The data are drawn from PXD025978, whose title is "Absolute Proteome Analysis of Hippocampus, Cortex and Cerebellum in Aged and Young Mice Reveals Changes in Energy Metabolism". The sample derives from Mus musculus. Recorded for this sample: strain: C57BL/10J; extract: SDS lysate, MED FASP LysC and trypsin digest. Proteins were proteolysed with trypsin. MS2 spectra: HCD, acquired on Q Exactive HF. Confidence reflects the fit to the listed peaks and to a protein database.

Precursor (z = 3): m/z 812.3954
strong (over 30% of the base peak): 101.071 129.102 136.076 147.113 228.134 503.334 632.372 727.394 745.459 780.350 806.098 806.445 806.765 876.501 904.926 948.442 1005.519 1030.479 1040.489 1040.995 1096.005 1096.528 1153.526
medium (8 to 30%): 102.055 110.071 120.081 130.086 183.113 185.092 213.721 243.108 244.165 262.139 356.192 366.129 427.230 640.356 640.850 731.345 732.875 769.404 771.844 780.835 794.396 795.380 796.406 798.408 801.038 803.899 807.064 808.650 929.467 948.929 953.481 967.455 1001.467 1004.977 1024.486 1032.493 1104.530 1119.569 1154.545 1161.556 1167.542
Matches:
#1 LNQALSHMEEYNEMLETVRK [99%]
Modified residues: none
Chemical formula: C103H167N29O35S2
Calculated mass: 2434.1621 Da
Precursor mass error: +0.9 ppm
Bond coverage: 14 of 19
Protein match: Nesprin-1 (Syne1, Q6ZWR6)
Taxon: Mus musculus
Peak identities:
m/z 147.113: y1
m/z 503.334: y4
m/z 632.372: y5
m/z 745.459: y6
m/z 876.501: y7
m/z 1119.569: y9
m/z 904.926: y14++
m/z 948.442: y15++
m/z 1004.977: y16++
m/z 1040.489: y17++
m/z 1104.530: y18++
m/z 1161.556: y19++
m/z 228.134: b2
m/z 356.192: b3
m/z 427.230: b4
m/z 1024.486: b9
m/z 1153.526: b10
m/z 780.350: b13++
m/z 129.102: y1-H2O
m/z 130.086: y1-NH3
m/z 1096.005: y18-NH3++
m/z 771.844: b13-NH3++
m/z 243.108: NQ internal
m/z 101.071: imm. Q
m/z 102.055: imm. E
m/z 110.071: imm. H
m/z 136.076: imm. Y
m/z 1040.995: y17++ isotope